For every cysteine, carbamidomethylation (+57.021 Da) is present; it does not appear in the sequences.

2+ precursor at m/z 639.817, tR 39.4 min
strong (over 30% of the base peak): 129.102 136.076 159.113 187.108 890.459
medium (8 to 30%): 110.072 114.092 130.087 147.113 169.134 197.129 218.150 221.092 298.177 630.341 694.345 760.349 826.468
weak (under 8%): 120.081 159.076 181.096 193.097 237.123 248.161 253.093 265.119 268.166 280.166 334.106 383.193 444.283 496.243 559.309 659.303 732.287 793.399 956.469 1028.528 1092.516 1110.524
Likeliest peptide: SVSDPVADM[Oxidation]LTK - 99%
Modifications: oxidation on M9; Chemical formula: C53H91N13O21S; Theoretical neutral mass: 1277.6173 Da; Explained intensity: 64%; Bond coverage: 6 of 11
Peak identities:
129.102  y1-H2O
130.087  y1-NH3
147.113  y1
159.113  a2
169.134  internal-PV-CO
187.108  b2
197.129  internal-PV
248.161  y2
268.166  internal-PVA
334.106  internal-ADM[Oxidation]
383.193  internal-DPVA
444.283  y4-CH4SO
559.309  y5-CH4SO
630.341  y6-CH4SO
694.345  y6
793.399  y7
826.468  y8-CH4SO
890.459  y8
1028.528  y10-CH4SO
1092.516  y10

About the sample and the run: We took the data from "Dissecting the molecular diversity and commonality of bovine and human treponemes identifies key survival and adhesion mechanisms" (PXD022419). Sample conditions: material: cell pellet. Protein digestion was performed with trypsin. Instrument used: Q Exactive.